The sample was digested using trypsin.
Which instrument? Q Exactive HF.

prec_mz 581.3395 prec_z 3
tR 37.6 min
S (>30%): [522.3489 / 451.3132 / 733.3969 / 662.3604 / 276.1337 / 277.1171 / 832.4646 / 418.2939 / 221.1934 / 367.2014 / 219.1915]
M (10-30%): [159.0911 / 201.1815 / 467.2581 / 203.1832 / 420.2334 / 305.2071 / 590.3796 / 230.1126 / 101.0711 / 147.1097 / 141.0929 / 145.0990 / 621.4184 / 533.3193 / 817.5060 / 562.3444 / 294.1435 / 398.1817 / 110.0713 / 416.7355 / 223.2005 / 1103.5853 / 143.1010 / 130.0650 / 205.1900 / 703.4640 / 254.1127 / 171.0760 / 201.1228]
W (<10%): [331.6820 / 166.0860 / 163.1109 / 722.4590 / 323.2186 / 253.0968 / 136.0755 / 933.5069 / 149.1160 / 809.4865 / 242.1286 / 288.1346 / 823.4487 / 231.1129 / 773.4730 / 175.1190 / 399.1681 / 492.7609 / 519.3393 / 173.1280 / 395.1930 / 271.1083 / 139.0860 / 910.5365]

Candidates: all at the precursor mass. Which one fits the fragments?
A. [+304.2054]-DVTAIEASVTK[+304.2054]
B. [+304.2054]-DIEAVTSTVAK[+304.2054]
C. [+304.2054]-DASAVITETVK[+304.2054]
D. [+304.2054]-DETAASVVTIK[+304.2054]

B, which is [+304.2054]-DIEAVTSTVAK[+304.2054].

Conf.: 99%
What each peak is:
- 305.2071: whole tag
- 420.2334: b1
- 451.3132: y1
- 522.3489: y2
- 533.3193: b2
- 621.4184: y3
- 662.3604: b3
- 722.4590: y4
- 733.3969: b4
- 809.4865: y5
- 832.4646: b5
- 910.5365: y6
- 933.5069: b6
- 1103.5853: b8-H2O